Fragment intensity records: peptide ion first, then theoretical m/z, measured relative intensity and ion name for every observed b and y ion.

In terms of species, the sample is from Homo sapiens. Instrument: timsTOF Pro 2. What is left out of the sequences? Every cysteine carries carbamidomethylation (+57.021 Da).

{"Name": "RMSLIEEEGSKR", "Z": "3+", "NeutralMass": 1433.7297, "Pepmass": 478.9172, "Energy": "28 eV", "mz": [375.181, 447.267, 488.265, 576.310, 601.349, 705.353, 730.392, 834.395, 859.434], "rel": [47, 27, 100, 77, 31, 46, 76, 25, 10], "ion": ["b3", "y4", "b4", "y5", "b5", "y6", "b6", "y7", "b7"]}

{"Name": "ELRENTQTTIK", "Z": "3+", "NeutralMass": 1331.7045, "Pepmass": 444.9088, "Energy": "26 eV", "mz": [260.197, 361.245, 372.188, 399.235, 462.292, 528.278, 537.265, 545.796, 590.351, 602.338, 642.321, 691.398, 743.368, 871.427], "rel": [66, 59, 85, 59, 26, 28, 54, 57, 52, 100, 76, 12, 48, 29], "ion": ["y2", "y3", "b6++", "b3", "y4", "b4", "b9++", "y9++", "y5", "y10++", "b5", "y6", "b6", "b7"]}

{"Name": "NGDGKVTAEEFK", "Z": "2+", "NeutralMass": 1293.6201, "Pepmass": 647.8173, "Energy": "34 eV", "mz": [294.181, 552.266, 623.304, 724.351, 823.420, 951.515, 1008.536], "rel": [45, 9, 86, 100, 21, 13, 38], "ion": ["y2", "y4", "y5", "y6", "y7", "y8", "y9"]}

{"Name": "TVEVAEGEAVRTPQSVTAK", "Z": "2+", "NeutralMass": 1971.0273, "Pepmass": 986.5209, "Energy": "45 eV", "mz": [201.123, 330.166, 429.234, 500.271, 633.357, 730.409, 831.457, 987.558, 1141.585, 1157.664, 1472.770], "rel": [100, 78, 45, 52, 52, 22, 67, 11, 21, 29, 31], "ion": ["b2", "b3", "b4", "b5", "y6", "y7", "y8", "y9", "b11", "y11", "y14"]}

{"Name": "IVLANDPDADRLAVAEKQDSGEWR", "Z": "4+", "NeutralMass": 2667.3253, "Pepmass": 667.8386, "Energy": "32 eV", "mz": [326.244, 361.198, 397.281, 439.194, 503.241, 547.262, 567.762, 603.281, 634.294, 652.815, 688.334, 749.321, 822.926, 838.430, 877.380, 915.958, 973.472, 1005.475, 1021.998, 1024.495, 1079.512, 1134.517, 1136.533, 1172.052, 1375.660], "rel": [48, 74, 100, 28, 60, 51, 26, 38, 11, 87, 61, 56, 23, 14, 40, 55, 24, 11, 51, 27, 33, 45, 71, 11, 13], "ion": ["b3", "y2", "b4", "y7++", "y8++", "y4", "y9++", "y10++", "y5", "y11++", "y12++", "y6", "y14++", "b8", "y7", "y16++", "y17++", "y8", "y18++", "b10", "y19++", "y9", "y20++", "y21++", "y12"]}

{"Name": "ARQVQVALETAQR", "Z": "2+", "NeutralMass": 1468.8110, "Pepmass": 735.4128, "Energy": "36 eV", "mz": [356.204, 455.272, 475.262, 583.331, 604.305, 682.399, 717.389, 753.437, 788.426, 866.521, 887.495, 995.563, 1015.553, 1096.611, 1114.621, 1167.648, 1242.680], "rel": [55, 100, 67, 36, 82, 21, 59, 40, 48, 15, 49, 62, 34, 40, 38, 14, 36], "ion": ["b3", "b4", "y4", "b5", "y5", "b6", "y6", "b7", "y7", "b8", "y8", "b9", "y9", "b10", "y10", "b11", "y11"]}

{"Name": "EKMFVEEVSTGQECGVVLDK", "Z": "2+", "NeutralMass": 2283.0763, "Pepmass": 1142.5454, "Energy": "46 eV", "mz": [375.224, 764.365, 893.407, 919.455, 992.476, 1047.514, 1180.555, 1292.615, 1520.726], "rel": [64, 100, 76, 52, 20, 20, 22, 24, 20], "ion": ["y3", "b6", "b7", "y8", "b8", "y9", "b10", "y12", "y14"]}